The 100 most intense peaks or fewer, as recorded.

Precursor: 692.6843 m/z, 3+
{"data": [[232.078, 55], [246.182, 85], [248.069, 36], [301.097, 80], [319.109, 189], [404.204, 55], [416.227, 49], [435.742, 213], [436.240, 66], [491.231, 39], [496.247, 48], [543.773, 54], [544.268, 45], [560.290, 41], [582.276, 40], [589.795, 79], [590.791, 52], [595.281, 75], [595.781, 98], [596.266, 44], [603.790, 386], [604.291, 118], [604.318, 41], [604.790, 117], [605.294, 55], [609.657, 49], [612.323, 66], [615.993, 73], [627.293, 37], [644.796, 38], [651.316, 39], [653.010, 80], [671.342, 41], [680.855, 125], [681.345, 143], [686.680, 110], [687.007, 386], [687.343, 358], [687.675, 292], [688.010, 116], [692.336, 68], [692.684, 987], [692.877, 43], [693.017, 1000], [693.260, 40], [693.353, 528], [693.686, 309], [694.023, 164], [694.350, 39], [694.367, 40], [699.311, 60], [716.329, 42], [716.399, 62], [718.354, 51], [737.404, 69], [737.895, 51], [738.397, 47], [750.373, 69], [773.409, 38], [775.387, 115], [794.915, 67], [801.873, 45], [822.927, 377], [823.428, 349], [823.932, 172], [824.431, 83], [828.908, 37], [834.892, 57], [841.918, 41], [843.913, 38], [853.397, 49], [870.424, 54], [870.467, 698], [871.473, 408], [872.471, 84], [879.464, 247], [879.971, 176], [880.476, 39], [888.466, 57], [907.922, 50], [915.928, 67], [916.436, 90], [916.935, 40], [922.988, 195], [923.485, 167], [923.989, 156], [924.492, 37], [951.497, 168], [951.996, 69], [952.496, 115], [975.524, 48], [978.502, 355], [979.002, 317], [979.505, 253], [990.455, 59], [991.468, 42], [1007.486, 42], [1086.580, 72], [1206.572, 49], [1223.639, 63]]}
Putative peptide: (carb)-MGKQNSKLAPEVM(ox)EDLVK - 75% / none of these - 25%
Identified fragments: 232.078 b2, 246.182 y2, 686.680 precursor-H2O+++, 687.007 precursor-NH3+++, 687.343 precursor-NH3+++ 13C, 687.675 precursor-NH3+++ 13C2, 688.010 precursor-NH3+++ 13C3, 692.684 precursor+++, 693.017 precursor+++ 13C, 693.353 precursor+++ 13C2, 693.686 precursor+++ 13C3, 694.367 y12++, 737.895 y13++, 738.397 y13++ 13C, 750.373 y6, 794.915 y14++, 801.873 b14++, 915.928 b16++, 916.436 b16++ 13C, 916.935 b16++ 13C2, 922.988 y16++, 923.485 y16++ 13C, 923.989 y16++ 13C2, 924.492 y16++ 13C3, 951.497 y17++, 951.996 y17++ 13C, 952.496 y17++ 13C2

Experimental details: Organism of origin: Homo sapiens. Conditions of this sample: material: cerebral cortex; clinical group: chronic traumatic encephalopathy; extract: sarkosyl-insoluble fraction. The digest was prepared with trypsin. Acquired on timsTOF Pro.